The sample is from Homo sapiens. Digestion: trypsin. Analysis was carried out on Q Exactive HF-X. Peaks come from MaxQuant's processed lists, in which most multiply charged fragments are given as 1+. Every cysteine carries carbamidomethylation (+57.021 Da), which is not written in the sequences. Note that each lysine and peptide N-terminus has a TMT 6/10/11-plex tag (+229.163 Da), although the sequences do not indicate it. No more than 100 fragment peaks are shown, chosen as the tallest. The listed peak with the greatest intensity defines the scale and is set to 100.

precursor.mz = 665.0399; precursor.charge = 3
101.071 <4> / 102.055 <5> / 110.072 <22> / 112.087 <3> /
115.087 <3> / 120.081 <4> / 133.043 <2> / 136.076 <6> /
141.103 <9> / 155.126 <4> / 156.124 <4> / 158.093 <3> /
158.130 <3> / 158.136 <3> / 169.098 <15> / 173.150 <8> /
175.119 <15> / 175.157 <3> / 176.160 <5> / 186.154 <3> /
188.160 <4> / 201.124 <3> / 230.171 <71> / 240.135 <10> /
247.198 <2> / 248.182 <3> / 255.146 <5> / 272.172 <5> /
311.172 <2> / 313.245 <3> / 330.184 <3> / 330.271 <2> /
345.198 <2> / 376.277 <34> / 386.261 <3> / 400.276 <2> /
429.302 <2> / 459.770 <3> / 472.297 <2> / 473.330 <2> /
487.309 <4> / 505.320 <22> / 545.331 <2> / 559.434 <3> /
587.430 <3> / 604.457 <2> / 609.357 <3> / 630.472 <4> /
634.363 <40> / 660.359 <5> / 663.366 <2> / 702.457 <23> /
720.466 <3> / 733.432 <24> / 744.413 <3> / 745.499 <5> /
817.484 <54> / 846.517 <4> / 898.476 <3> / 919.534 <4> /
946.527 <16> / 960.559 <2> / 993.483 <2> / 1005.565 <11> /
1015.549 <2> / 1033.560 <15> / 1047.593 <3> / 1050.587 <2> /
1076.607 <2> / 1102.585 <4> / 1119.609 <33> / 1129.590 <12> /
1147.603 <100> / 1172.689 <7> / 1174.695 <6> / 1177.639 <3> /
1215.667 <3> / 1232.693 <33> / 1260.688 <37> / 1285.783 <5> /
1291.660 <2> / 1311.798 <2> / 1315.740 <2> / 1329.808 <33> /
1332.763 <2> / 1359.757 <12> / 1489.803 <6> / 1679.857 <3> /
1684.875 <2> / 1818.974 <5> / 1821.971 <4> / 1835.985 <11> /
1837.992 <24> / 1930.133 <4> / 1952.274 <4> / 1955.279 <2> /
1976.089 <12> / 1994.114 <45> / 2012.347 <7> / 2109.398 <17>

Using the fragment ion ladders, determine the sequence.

The uncharged mass of the precursor at m/z 665.0399 (3+) is 1992.098 Da.

y ions in order from the C-terminus, measured from water plus a proton (19.018):
y1 376.277: +357.259 = K(+229.16)
y2 505.320: +129.043 = E
y3 634.363: +129.043 = E
y4 733.432: +99.069 = V
y5 846.517: +113.085 = L/I
y6 960.559: +114.042 = N
y7 1047.593: +87.034 = S
y9 1291.660: +244.067 = a gap that may be D + E (this step gives no order)
Beyond the last y ion, up to the whole peptide (MH+): 701.45 = a gap that may be D + K(+229.16), after taking off the terminal +229.16 (this step gives no order)

Starting from a proton (1.007), the b series reads from the N-terminus:
b1 587.430: +586.423 = K(+229.16) with the terminal +229.16
b2 702.457: +115.027 = D
b3 817.484: +115.027 = D
b4 946.527: +129.043 = E
b5 1033.560: +87.033 = S
b6 1147.603: +114.043 = N
b7 1260.688: +113.085 = L/I
b8 1359.757: +99.069 = V
Step from the final b ion to the whole peptide (MH+ - H2O): 615.34 = a gap of unknown composition

The matched sequence, KDDESNLVEEK, has a theoretical mass of 1992.098 Da. The steps do not tell L from I, so the letters chosen there are not shown by the ladders.

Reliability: very high, 99%
Explained peaks:
102.055  E immonium
230.171  intact tag
376.277  y1
487.309  y2-18
505.320  y2
559.434  a1
587.430  b1
634.363  y3
702.457  b2
733.432  y4
817.484  b3
846.517  y5
946.527  b4
960.559  y6
1005.565  a5
1015.549  b5-18
1033.560  b5
1047.593  y7
1119.609  a6
1129.590  b6-18
1147.603  b6
1232.693  a7
1260.688  b7
1291.660  y9
1359.757  b8